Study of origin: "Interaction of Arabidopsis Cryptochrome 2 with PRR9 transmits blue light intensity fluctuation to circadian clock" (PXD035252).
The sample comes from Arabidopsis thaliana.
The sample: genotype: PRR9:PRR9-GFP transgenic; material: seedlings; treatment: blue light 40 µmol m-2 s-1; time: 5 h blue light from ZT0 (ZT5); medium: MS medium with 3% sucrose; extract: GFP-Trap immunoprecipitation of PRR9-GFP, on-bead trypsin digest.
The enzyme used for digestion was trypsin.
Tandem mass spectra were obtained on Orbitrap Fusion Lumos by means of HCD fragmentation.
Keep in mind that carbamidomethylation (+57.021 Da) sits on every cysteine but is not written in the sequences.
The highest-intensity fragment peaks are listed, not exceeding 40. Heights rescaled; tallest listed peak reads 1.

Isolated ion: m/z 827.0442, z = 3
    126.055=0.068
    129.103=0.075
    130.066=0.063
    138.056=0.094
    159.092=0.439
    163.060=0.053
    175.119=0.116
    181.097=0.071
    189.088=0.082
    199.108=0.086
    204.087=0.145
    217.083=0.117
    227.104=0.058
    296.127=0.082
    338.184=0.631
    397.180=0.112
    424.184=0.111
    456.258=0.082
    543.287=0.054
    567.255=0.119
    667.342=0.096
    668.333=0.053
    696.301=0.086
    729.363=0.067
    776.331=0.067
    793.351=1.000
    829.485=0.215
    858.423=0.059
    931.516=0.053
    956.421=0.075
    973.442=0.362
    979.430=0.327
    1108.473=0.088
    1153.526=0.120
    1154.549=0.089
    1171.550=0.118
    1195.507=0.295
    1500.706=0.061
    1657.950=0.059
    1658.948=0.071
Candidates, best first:
1) KAAGQSWEDPTLSEWPENDYR | 99%
Mods: none | Chemical formula: C109H155N29O38 | Error: +0.8 ppm | Backbone bonds with an ion: 14 of 20 | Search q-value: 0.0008 | Precursor neutral mass: 2478.111 Da | Residues the ladder does not order: K1-Q5, P10-T11, N18-D19
Fragment assignments: {"y(1)": 175.119, "y(2)": 338.184, "y(4)": 567.255, "y(5)": 696.301, "y(6)": 793.351, "y(6)++": 397.180, "y(7)": 979.430, "y(8)": 1108.473, "y(9)": 1195.507, "b(5)": 456.258, "b(6)": 543.287, "b(7)": 729.363, "b(8)": 858.423, "b(9)": 973.442, "b(11)": 1171.550, "b(14)": 1500.706, "y(6)-NH3": 776.331, "b(9)-NH3": 956.421, "b(11)-H2O": 1153.526, "int. PT-H2O": 181.097, "int. SE-CO": 189.088, "int. PT": 199.108, "int. SE": 217.083, "int. PE": 227.104, "imm W": 159.092}